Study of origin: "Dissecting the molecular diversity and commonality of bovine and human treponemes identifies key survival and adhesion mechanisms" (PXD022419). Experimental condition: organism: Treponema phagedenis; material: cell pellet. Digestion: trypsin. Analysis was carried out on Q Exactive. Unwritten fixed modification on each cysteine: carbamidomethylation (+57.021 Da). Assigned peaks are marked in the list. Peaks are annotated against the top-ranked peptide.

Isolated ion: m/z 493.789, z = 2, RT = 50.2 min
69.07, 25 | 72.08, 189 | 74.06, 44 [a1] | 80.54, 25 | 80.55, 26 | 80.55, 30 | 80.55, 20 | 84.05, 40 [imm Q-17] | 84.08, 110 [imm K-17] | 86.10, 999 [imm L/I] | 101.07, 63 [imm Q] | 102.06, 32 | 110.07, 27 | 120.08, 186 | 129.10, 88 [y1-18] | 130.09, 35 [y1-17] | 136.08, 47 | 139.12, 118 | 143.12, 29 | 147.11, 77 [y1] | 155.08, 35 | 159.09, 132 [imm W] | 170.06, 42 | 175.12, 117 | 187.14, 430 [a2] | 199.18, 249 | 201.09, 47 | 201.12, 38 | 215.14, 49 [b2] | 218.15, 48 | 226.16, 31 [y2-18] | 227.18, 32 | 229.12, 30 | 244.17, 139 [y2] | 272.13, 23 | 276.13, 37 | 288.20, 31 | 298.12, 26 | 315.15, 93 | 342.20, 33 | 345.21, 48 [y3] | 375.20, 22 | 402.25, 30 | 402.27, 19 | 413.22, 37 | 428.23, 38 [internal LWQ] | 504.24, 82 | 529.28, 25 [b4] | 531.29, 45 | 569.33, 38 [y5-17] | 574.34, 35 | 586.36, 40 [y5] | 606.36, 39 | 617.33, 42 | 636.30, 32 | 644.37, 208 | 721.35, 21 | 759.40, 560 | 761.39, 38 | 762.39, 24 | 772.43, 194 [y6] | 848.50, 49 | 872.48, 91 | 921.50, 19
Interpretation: TLWQLTPK (prob. 0.99)
Mods: none
Calculated monoisotopic mass: 985.5597 Da
Backbone bonds with an ion: 6 of 7
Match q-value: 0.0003
From protein: TonB-dependent receptor (FUT82_15530, A0A0B7H0L8)
Observed mass: 985.563 Da
Probably mixed in: IIDLENIR (2+, m/z 493.29): 175.12 [y1] | 227.18 [b2] | 288.20 [y2] | 342.20 [b3] | 402.25 [y3] | 531.29 [y4] | 644.37 [y5] | 759.40 [y6] | 872.48 [y7]